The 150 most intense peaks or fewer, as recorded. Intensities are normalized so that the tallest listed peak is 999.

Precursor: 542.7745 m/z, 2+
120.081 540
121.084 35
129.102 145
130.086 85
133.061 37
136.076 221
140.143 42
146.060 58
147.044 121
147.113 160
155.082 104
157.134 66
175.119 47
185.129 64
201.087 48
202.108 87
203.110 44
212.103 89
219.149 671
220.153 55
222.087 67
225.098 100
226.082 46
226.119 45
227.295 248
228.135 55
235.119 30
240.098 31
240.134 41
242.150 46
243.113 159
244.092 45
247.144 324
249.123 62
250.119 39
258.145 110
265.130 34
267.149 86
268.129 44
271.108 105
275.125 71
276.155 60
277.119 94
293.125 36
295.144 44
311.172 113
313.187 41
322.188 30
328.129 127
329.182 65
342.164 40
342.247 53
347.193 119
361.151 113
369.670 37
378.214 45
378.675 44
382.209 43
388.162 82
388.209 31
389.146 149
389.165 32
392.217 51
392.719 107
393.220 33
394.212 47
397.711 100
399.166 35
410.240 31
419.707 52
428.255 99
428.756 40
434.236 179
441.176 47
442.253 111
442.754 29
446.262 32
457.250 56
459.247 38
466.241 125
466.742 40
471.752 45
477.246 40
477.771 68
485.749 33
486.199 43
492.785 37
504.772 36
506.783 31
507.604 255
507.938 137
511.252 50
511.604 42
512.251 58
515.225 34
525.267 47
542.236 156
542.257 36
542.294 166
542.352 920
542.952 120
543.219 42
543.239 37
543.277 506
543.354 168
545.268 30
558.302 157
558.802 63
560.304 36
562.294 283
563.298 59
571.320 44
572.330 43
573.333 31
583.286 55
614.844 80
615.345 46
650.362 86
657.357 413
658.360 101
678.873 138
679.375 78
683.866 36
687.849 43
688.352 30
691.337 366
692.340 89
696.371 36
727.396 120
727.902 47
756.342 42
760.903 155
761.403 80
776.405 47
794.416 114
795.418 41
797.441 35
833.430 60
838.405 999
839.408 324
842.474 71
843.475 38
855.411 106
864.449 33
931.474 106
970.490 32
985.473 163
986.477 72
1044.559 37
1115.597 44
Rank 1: VFFEQGTTR
Confidence: 0.99
Other possibilities: -
Modifications: none; Formula: C49H73N13O15; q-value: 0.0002
Peak identities: 175.119 y1 | 434.236 y4 | 562.294 y5 | 691.337 y6 | 838.405 y7 | 419.707 y7++ | 985.473 y8 | 247.144 b2 | 394.212 b3 | 545.268 y5-NH3 | 219.149 a2 | 120.081 F immonium | 121.084 F immonium isotope | 220.153 a2 isotope | 563.298 y5 isotope | 692.340 y6 isotope | 839.408 y7 isotope | 986.477 y8 isotope

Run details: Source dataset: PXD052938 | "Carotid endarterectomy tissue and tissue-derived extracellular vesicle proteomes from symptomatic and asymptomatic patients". This sample is of Homo sapiens origin. Digest: trypsin. Instrument = Orbitrap Exploris 480; fragmentation = HCD.